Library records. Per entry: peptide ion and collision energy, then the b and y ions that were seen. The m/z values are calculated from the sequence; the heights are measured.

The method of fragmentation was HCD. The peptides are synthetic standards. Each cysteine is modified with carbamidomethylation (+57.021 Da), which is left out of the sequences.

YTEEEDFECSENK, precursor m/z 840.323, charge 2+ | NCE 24
147.113[26] <y1>
261.156[37] <y2>
265.118[71] <b2>
390.198[17] <y3>
394.161[22] <b3>
477.230[64] <y4>
523.203[43] <b4>
637.261[72] <y5>
652.246[26] <b5>
708.267[27] <y11^2>
758.791[40] <y12^2>
766.304[64] <y6>
767.273[26] <b6>
913.372[72] <y7>
914.341[18] <b7>
1028.399[99] <y8>
1043.384[24] <b8>
1157.442[100] <y9>
1286.484[94] <y10>
1415.527[84] <y11>
1516.574[25] <y12>

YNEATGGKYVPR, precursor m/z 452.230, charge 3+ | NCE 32
136.589[1] <y2^2>
175.119[21] <y1>
186.124[15] <y3^2>
267.655[1] <y4^2>
272.172[71] <y2>
278.114[20] <b2>
331.703[8] <y5^2>
360.214[11] <y6^2>
371.240[37] <y3>
388.724[38] <y7^2>
407.156[3] <b3>
439.248[77] <y8^2>
474.767[50] <y9^2>
534.303[100] <y4>
539.288[41] <y10^2>
596.309[36] <y11^2>
662.398[14] <y5>
719.420[23] <y6>
776.441[64] <y7>
821.379[1] <b8>
877.489[48] <y8>
948.526[23] <y9>
1077.569[1] <y10>

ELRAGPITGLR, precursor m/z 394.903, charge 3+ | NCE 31
175.119[13] <y1>
223.640[4] <y4^2>
264.150[1] <b5^2>
288.203[5] <y2>
312.677[14] <b6^2>
328.708[2] <y6^2>
345.224[36] <y3>
399.235[2] <b3>
419.743[1] <b8^2>
446.272[100] <y4>
470.272[1] <b4>
470.788[6] <y9^2>
527.294[38] <b5>
559.356[15] <y5>
624.346[2] <b6>
737.430[7] <b7>

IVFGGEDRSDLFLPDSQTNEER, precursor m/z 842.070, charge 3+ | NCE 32
175.119[13] <y1>
213.160[13] <b2>
304.162[13] <y2>
538.236[17] <y9^2>
538.754[7] <b10^2>
547.247[8] <y4>
648.295[13] <y5>
776.353[4] <y6>
863.385[43] <y7>
903.935[4] <y15^2>
978.412[22] <y8>
1025.969[4] <y17^2>
1054.480[5] <y18^2>
1075.465[100] <y9>
1076.501[49] <b10>
1082.991[10] <y19^2>
1156.525[53] <y20^2>
1188.549[8] <y10>
1189.585[23] <b11>
1206.059[5] <y21^2>
1336.653[27] <b12>
1448.702[7] <y12>

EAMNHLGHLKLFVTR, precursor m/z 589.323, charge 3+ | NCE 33
175.119[18] <y1>
201.087[26] <b2>
276.167[5] <y2>
332.127[2] <b3>
375.235[15] <y3>
382.245[14] <y6^2>
438.787[5] <y7^2>
445.701[10] <b8^2>
502.243[4] <b9^2>
507.316[7] <y8^2>
522.303[66] <y4>
535.827[23] <y9^2>
583.229[5] <b5>
592.369[28] <y10^2>
622.832[3] <b11^2>
635.388[100] <y5>
660.899[34] <y11^2>
696.313[5] <b6>
717.920[28] <y12^2>
753.335[5] <b7>
763.482[54] <y6>
783.440[23] <y13^2>
796.424[2] <b14^2>
818.959[6] <y14^2>
876.567[18] <y7>
890.394[9] <b8>
1003.478[5] <b9>
1013.625[4] <y8>
1070.647[17] <y9>
1183.731[6] <y10>

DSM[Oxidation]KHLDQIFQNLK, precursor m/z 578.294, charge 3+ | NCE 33
147.113[28] <y1>
203.066[13] <b2>
260.197[13] <y2>
308.131[6] <b5^2>
325.187[10] <y5^2>
350.102[3] <b3>
364.673[12] <b6^2>
374.240[23] <y3>
422.187[21] <b7^2>
486.216[15] <b8^2>
502.298[22] <y4>
503.272[7] <y8^2>
542.758[8] <b9^2>
616.292[4] <b10^2>
628.343[12] <y10^2>
649.367[100] <y5>
680.322[5] <b11^2>
692.391[6] <y11^2>
728.340[10] <b6>
737.343[3] <b12^2>
762.451[29] <y6>
765.909[2] <y12^2>
793.885[7] <b13^2>
843.367[7] <b7>
890.509[14] <y7>
971.425[8] <b8>
1005.536[16] <y8>
1084.509[3] <b9>
1118.620[4] <y9>

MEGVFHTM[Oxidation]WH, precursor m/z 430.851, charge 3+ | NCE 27
156.077[100] <y1>
261.090[6] <b2>
342.156[4] <y2>
364.153[6] <y5^2>
437.687[11] <y6^2>
515.732[23] <y8^2>
580.253[16] <y9^2>
590.239[10] <y4>
727.298[7] <y5>
874.366[5] <y6>